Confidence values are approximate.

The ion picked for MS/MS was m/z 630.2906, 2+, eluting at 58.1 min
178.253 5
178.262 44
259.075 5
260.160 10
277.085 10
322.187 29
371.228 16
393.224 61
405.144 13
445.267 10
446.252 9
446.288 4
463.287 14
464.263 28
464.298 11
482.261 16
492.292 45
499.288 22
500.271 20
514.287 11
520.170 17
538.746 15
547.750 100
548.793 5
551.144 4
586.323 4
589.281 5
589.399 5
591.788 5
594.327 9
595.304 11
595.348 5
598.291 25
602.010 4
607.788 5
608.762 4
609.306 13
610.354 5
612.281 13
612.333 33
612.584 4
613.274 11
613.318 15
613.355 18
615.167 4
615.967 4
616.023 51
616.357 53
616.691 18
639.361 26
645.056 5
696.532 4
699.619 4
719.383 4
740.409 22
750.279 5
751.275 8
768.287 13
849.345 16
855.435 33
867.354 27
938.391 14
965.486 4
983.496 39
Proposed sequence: M(ox)EQDTFVARF (0.99)
Elemental formula: C55H82N14O18S
Theoretical neutral mass: 1258.5652 Da
Mass error: +1.1 ppm
Matched intensity: 49%
Source protein: Fibrocystin-L (PKHD1L1, Q86WI1)
Precursor neutral mass: 1258.567 Da
Ion assignments: b2-H2O+ 259.075; b2+ 277.085; y2+ 322.187; y3+ 393.224; b3+ 405.144; y4+ 492.292; b4+ 520.170; b9-H2O++ 538.746; b9++ 547.750; precursor-CH4SO++ 598.291; y5+ 639.361; y6+ 740.409; b6-H2O+ 750.279; b6+ 768.287; b7-H2O+ 849.345; y7+ 855.435; b7+ 867.354; b8+ 938.391; y8-H2O+ 965.486; y8+ 983.496

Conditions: The sample analysed here came from Homo sapiens. Recorded for this sample: material: brain tumor tissue; clinical group: medulloblastoma; extract: HLA class I immunoprecipitation (W6/32). These are peptides measured without any protease digest. The instrument in this experiment was Orbitrap Fusion Lumos; ions were fragmented by CID.